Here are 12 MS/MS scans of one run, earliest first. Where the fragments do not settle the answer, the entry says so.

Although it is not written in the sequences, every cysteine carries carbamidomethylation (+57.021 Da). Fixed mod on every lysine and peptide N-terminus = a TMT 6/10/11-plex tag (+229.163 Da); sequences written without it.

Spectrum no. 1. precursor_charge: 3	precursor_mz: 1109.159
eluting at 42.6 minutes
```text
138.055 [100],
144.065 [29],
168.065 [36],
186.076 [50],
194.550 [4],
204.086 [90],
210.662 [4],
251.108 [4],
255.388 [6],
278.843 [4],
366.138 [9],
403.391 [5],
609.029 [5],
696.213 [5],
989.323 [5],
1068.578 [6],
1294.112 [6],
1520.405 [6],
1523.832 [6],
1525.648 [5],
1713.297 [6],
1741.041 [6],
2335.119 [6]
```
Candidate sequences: unidentified
Neutral mass: 3324.455 Da

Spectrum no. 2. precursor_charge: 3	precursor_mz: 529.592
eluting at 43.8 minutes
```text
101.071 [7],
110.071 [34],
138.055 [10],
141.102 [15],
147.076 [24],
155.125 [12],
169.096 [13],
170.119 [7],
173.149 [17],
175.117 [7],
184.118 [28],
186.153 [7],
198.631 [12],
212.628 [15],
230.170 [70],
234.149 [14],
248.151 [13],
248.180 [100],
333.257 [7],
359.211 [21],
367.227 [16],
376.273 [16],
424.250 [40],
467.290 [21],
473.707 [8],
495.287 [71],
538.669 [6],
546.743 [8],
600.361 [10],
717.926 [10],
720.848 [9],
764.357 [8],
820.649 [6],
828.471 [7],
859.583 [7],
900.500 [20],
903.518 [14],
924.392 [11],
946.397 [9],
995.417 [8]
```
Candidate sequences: unassigned
Neutral mass: 1585.754 Da

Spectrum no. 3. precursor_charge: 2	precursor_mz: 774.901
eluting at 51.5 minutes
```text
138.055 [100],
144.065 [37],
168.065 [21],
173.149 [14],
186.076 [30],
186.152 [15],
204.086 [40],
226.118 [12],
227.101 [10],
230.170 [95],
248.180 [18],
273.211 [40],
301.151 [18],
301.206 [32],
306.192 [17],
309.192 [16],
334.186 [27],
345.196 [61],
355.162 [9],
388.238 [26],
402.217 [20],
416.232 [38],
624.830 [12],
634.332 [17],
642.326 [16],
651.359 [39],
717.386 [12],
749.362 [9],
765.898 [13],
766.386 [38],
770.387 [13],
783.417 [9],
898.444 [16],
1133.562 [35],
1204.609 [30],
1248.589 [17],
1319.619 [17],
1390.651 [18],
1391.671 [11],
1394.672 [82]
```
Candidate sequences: no confident match
Neutral mass: 1547.787 Da

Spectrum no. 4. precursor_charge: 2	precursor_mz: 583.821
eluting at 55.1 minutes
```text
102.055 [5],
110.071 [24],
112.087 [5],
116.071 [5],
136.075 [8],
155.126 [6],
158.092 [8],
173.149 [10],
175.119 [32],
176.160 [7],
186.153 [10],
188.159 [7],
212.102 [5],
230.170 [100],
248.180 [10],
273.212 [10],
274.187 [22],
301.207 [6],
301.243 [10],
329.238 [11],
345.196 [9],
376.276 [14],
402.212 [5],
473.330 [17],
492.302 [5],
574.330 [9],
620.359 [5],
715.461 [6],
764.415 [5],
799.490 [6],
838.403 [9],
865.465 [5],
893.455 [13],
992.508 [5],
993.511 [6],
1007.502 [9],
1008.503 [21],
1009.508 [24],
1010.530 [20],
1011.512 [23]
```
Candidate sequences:
  VYQSGEVR - 0.85
Protein match: VWFD domain-containing protein (F6WJD5)
Organism: Equus caballus
Neutral mass: 1165.627 Da
Matched peaks: 102.055 is immonium E, 112.087 is immonium R-NH3, 136.075 is immonium Y, 158.092 is y1-NH3, 175.119 is y1, 230.170 is intact tag, 274.187 is y2, 301.243 is a1, 329.238 is b1, 492.302 is b2, 620.359 is b3, 764.415 is b5, 838.403 is y7, 865.465 is a6, 893.455 is b6

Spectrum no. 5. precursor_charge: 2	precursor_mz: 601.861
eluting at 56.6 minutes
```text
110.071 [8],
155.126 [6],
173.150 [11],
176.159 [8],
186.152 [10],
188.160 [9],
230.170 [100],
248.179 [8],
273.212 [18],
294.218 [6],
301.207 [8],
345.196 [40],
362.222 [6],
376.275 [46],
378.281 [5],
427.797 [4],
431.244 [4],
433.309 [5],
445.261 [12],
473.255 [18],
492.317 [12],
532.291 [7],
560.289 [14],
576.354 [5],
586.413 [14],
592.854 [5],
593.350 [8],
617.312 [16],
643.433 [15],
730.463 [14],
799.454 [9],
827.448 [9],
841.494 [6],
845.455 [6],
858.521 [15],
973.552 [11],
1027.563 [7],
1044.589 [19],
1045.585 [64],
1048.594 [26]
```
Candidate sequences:
  DQSGPIK - 0.70
Neutral mass: 1201.707 Da
Matched peaks: 230.170 is intact tag, 345.196 is b1, 376.275 is y1, 445.261 is a2, 473.255 is b2, 532.291 is a3, 560.289 is b3, 586.413 is y3, 592.854 is parent-H2O^2, 593.350 is parent-NH3^2, 617.312 is b4, 643.433 is y4, 730.463 is y5, 799.454 is a6, 827.448 is b6, 841.494 is y6-NH3, 858.521 is y6

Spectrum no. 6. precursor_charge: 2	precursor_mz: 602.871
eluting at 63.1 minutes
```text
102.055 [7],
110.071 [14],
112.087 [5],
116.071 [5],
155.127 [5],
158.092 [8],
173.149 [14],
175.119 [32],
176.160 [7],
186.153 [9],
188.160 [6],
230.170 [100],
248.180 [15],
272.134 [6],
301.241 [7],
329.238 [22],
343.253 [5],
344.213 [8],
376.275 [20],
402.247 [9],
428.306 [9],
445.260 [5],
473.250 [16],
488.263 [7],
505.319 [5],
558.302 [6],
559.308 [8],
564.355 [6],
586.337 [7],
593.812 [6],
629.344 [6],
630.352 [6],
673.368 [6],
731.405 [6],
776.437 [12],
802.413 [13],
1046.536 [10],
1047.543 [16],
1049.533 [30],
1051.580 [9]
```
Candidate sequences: none found
Neutral mass: 1203.727 Da

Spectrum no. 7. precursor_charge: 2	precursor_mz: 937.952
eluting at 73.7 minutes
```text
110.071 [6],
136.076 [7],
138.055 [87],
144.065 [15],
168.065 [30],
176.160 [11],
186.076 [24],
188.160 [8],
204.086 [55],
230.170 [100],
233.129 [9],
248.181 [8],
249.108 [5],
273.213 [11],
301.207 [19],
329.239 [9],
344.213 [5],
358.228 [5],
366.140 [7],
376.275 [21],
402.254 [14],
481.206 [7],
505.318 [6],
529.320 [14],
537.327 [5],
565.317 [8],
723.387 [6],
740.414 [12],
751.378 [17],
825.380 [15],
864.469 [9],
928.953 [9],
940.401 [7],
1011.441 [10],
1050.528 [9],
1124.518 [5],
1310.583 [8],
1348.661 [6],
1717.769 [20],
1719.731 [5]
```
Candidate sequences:
  ATYGELADCCEK - 0.99
Protein match: Albumin (ALB, P35747)
Organism: Equus caballus
Neutral mass: 1873.889 Da
Matched peaks: 136.076 is immonium Y, 230.170 is intact tag, 273.213 is a1, 301.207 is b1, 376.275 is y1, 402.254 is b2, 505.318 is y2, 537.327 is a3, 565.317 is b3, 723.387 is a5, 751.378 is b5, 825.380 is y4, 864.469 is b6, 928.953 is parent-H2O^2, 940.401 is y5, 1011.441 is y6, 1050.528 is b8, 1124.518 is y7, 1310.583 is y9

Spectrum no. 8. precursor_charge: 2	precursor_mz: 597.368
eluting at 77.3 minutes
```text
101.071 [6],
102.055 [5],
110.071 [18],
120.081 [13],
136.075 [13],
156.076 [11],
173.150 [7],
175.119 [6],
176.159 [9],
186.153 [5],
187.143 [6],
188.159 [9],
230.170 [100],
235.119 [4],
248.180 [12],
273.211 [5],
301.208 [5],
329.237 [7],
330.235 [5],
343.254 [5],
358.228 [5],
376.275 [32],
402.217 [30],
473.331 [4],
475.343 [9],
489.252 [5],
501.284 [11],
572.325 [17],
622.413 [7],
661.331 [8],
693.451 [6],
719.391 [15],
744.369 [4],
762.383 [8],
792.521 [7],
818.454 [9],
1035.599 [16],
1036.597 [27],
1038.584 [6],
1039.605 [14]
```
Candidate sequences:
  GDVAFVK - 0.70
Neutral mass: 1192.721 Da
Matched peaks: 120.081 is immonium F, 230.170 is intact tag, 376.275 is y1, 402.217 is b2, 475.343 is y2, 501.284 is b3, 572.325 is b4, 622.413 is y3, 693.451 is y4, 719.391 is b5, 792.521 is y5, 818.454 is b6

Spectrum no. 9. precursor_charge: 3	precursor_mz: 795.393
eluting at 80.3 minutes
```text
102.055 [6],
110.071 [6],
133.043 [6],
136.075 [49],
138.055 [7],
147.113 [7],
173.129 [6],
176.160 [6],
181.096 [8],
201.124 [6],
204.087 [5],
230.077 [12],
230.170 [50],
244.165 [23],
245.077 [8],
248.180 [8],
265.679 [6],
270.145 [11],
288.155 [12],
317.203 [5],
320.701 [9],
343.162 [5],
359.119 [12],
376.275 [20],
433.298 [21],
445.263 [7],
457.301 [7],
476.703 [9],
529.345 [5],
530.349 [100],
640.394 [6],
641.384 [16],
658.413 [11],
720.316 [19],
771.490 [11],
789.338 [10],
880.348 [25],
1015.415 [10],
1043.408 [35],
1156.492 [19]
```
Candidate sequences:
  SQCDCYINDEVIQPGK - 0.99
Protein match: VWFD domain-containing protein (F6WJD5)
Organism: Equus caballus
Neutral mass: 2383.157 Da
Matched peaks: 102.055 is immonium E, 133.043 is immonium C(cam), 136.075 is immonium Y, 230.077 is internal ND, 230.170 is intact tag, 245.077 is internal DE, 265.679 is y3^2, 317.203 is b1, 343.162 is internal IND, 359.119 is internal NDE, 376.275 is y1, 433.298 is y2, 445.263 is b2, 530.349 is y3, 640.394 is y4-H2O, 641.384 is y4-NH3, 658.413 is y4, 720.316 is b4, 771.490 is y5, 880.348 is b5, 1015.415 is a6, 1043.408 is b6, 1156.492 is b7

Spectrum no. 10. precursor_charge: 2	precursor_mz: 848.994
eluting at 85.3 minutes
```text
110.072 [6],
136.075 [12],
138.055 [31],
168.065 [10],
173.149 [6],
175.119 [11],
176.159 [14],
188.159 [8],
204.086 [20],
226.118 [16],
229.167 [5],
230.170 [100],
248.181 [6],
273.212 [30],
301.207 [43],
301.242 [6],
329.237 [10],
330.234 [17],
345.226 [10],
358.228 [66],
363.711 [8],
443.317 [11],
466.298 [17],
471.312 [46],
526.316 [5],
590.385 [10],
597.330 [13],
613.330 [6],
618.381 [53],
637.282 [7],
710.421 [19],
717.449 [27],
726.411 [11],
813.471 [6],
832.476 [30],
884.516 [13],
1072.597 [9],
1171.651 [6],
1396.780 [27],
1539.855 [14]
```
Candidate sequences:
  APQVSTPTLVEIGR - 0.90
Protein match: Albumin (ALB, P35747)
Organism: Equus caballus
Neutral mass: 1695.973 Da
Matched peaks: 175.119 is y1, 230.170 is intact tag, 273.212 is a1, 301.207 is b1, 345.226 is y3, 526.316 is b3, 813.471 is b6, 884.516 is y8, 1072.597 is y10, 1171.651 is y11, 1396.780 is y13

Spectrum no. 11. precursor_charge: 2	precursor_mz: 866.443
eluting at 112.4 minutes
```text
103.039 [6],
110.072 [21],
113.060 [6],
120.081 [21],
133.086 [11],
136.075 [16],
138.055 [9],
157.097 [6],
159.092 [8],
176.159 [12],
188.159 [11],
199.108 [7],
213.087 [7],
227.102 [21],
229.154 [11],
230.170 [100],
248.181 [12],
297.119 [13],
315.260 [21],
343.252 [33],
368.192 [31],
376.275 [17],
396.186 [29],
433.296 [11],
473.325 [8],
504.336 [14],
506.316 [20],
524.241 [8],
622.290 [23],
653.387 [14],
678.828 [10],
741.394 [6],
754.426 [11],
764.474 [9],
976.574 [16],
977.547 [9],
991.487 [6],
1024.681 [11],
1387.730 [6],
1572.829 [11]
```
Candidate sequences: no confident match
Neutral mass: 1730.871 Da

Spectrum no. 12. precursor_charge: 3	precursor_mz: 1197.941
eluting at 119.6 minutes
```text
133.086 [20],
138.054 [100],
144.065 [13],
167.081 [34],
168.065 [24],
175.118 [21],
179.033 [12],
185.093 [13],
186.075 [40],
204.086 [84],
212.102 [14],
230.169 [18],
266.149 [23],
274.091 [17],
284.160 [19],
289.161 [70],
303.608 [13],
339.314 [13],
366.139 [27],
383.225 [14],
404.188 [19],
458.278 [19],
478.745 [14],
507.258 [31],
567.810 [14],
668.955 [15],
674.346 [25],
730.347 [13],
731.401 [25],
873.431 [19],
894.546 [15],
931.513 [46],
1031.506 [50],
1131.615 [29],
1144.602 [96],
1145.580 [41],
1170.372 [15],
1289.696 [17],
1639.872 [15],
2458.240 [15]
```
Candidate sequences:
  VETDAQTGLPSVVLGECSDDSASISLTLLDNR - 0.90
Neutral mass: 3590.801 Da
Matched peaks: 175.118 is y1, 230.169 is intact tag, 266.149 is internal PSV-H2O, 284.160 is internal PSV, 289.161 is y2, 383.225 is internal PSVV, 404.188 is y3, 458.278 is b2, 674.346 is b4, 731.401 is y6, 873.431 is b6, 931.513 is y8, 1031.506 is b8, 1131.615 is y10, 1144.602 is b9, 1289.696 is y12, 1639.872 is b14

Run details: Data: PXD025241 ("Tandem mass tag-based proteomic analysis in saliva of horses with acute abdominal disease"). The biological material was derived from Equus caballus. Sample details: material: saliva; mixed conditions: acute abdominal disease and healthy horses with pooled internal standard. enzyme=trypsin. Instrument = Q Exactive Plus.